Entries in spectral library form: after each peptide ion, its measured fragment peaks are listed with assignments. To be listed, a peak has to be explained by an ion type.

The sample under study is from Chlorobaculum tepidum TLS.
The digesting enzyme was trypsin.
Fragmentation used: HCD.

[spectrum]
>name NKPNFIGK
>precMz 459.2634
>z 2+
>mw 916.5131
675.382,1000 [y6]
359.172,711 [internal PNF]
187.108,446 [y2-NH3]
226.119,333 [b2-NH3]
204.134,288 [y2]
472.256,191 [internal PNFI]
464.287,120 [y4]
317.219,112 [y3]
186.124,93 [y2-H2O]
578.329,73 [y5]
243.146,64 [b2]
225.135,58 [b2-H2O]
601.310,53 [b5]
338.195,46 [y6++]
450.751,43 [precursor-NH3++]
219.113,42 [b4-NH3++]
658.361,39 [y6-NH3]
529.276,36 [internal PNFIG]
402.243,34 [y7++]
584.285,29 [b5-NH3]
393.730,24 [y7-NH3++]
375.202,23 [internal NFI]
454.242,19 [b4]
Conf.: 99%

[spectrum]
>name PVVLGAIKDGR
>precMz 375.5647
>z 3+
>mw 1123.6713
232.140,1000 [y2]
716.405,760 [y7]
829.488,467 [y8]
475.262,416 [y4]
347.168,346 [y3]
197.128,341 [b2]
358.706,229 [y7++]
588.346,163 [y5]
242.150,158 [internal LGA]
296.197,143 [b3]
659.385,136 [y6]
270.180,121 [internal VLG]
215.114,100 [y2-NH3]
341.218,86 [internal VLGA]
238.135,80 [y4++]
330.197,67 [y6++]
458.238,62 [y4-NH3]
Conf.: 99%